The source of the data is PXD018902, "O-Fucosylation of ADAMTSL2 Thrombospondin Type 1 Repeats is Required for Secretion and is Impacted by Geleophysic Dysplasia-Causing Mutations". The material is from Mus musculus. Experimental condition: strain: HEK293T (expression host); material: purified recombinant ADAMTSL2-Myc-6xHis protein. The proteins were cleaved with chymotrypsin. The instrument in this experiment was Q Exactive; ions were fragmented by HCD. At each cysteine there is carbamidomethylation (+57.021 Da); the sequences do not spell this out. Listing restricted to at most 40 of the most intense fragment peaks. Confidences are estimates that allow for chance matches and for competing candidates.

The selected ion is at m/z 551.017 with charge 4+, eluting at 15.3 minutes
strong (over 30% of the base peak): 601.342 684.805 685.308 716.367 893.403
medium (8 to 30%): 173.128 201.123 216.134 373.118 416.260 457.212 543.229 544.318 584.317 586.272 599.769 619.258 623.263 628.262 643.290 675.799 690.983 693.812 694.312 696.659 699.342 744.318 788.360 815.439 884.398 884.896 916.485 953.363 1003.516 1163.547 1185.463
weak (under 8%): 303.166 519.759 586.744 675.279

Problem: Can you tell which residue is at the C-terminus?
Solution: Leucine or isoleucine (L/I).

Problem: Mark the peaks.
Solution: 173.128 [a2], 201.123 [b2], 216.134 [int(SK)], 303.166 [int(SSK)], 373.118 [int(PCD)], 416.260 [y3], 457.212 [int(DGQR)], 519.759 [b9^2+], 544.318 [y4], 584.317 [y5-NH3], 599.769 [b10^2+], 601.342 [y5], 623.263 [int(PCDLH)], 643.290 [b11^2+], 684.805 [b12-H2O^2+], 685.308 [b12-H2O^2+ isotope], 693.812 [b12^2+], 694.312 [b12^2+ isotope], 696.659 [y18^3+], 699.342 [y6-NH3], 716.367 [y6], 788.360 [b7], 815.439 [y7], 884.398 [b16-H2O^2+], 884.896 [b16-H2O^2+ isotope], 893.403 [b16^2+], 916.485 [y8], 1003.516 [y9], 1163.547 [y10]

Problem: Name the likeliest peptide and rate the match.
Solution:
  ISSKPCDLHCSTVDGQRQL, probability 99%

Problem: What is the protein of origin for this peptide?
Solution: ADAMTS-like protein 2 (Adamtsl2, Q7TSK7), residues 143 to 161.